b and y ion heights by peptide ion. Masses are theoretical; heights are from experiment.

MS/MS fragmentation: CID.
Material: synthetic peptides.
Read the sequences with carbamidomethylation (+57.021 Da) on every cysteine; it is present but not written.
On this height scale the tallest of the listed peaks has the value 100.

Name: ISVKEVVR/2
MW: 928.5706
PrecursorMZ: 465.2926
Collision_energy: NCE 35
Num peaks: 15
175.119 17 y_1
201.123 8 b_2
274.187 28 y_2
315.700 13 y_5²⁺
365.235 52 y_6²⁺
373.256 22 y_3
408.751 100 y_7²⁺
428.287 3 b_4
502.298 73 y_4
557.329 8 b_5
630.393 60 y_5
656.398 3 b_6
729.462 28 y_6
755.466 12 b_7
816.494 13 y_7

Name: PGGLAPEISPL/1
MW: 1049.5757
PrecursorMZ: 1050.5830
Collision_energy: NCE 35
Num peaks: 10
325.187 1 b_4
396.224 11 b_5
622.320 19 b_7
655.366 63 y_6
726.403 10 y_7
735.404 54 b_8
822.436 100 b_9
896.509 3 y_9
919.488 6 b_10
953.530 2 y_10

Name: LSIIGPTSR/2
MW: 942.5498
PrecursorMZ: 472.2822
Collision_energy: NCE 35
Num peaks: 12
201.123 6 b_2
314.207 17 b_3
315.682 3 y_6²⁺
372.224 23 y_7²⁺
415.740 1 y_8²⁺
427.292 47 b_4
460.251 38 y_4
484.313 10 b_5
517.273 100 y_5
630.357 51 y_6
743.441 15 y_7
830.473 3 y_8

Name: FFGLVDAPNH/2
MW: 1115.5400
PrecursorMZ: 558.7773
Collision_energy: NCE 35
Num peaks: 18
270.120 4 y_2
277.122 3 y_5²⁺
295.144 28 b_2
352.166 28 b_3
367.172 34 y_3
411.709 2 y_8²⁺
438.210 41 y_4
465.250 43 b_4
485.243 8 y_9²⁺
553.237 9 y_5
564.318 3 b_5
652.305 100 y_6
679.345 16 b_6
750.382 11 b_7
765.389 10 y_7
822.410 96 y_8
961.478 4 b_9
969.479 3 y_9

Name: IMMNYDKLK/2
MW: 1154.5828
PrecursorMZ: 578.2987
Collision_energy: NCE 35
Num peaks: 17
245.132 16 b_2
260.197 4 y_2
376.172 3 b_3
388.292 13 y_3
390.716 3 y_6²⁺
456.236 43 y_7²⁺
490.215 5 b_4
503.319 8 y_4
521.757 52 y_8²⁺
653.279 8 b_5
666.382 13 y_5
768.305 10 b_6
780.425 34 y_6
896.400 3 b_7
911.466 100 y_7
1009.485 16 b_8
1042.506 10 y_8

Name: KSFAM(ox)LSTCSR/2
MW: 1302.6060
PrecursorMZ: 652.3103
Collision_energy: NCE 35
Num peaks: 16
216.134 8 b_2
422.182 17 y_3
434.240 17 b_4
435.694 8 y_7²⁺
523.229 42 y_4
581.275 8 b_5
588.263 25 y_10²⁺
610.261 100 y_5
694.359 17 b_6
723.345 67 y_6
781.391 8 b_7
870.381 50 y_7
941.418 50 y_8
1088.486 50 y_9
1129.502 8 b_10
1175.518 100 y_10